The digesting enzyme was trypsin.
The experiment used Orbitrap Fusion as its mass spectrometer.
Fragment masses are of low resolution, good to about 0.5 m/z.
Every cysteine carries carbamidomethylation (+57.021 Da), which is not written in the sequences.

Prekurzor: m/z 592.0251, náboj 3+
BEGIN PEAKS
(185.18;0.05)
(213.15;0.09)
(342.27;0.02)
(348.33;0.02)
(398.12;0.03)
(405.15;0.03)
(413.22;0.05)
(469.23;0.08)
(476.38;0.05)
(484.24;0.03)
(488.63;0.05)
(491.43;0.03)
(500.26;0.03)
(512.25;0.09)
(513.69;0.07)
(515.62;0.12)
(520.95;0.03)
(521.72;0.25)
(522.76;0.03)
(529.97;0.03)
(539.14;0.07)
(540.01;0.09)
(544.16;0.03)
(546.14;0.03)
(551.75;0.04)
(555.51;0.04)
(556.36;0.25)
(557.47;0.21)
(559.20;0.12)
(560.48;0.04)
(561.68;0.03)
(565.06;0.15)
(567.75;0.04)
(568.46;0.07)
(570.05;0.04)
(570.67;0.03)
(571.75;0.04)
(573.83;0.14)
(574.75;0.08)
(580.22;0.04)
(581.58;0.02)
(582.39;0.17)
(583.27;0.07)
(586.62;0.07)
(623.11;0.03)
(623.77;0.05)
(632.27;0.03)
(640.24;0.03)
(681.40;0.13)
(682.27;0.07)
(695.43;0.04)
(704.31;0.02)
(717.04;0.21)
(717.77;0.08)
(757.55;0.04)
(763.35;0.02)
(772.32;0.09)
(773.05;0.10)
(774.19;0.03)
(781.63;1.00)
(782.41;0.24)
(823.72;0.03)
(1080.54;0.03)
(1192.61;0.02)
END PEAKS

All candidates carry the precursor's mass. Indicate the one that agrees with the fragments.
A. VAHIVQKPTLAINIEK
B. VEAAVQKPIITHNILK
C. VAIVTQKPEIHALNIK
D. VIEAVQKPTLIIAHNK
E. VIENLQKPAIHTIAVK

D. Match counts for b and y ions: 3 for A, 5 for B, 8 for C, 20 for D and 6 for E.

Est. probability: 99%
Labelled peaks:
  781.63 y14++
  521.72 y14+++
  717.04 y13++
  582.39 y5
  681.40 y12++
  559.20 y15+++ or y10-H2O++
  213.15 b2
  512.25 b5
  469.23 y4
  583.27 y5 13C
  413.22 b4
  185.18 a2
  757.55 b14++
  695.43 y6
  567.75 y10++
  398.12 y3
  640.24 b6
  342.27 b3
  1192.61 b11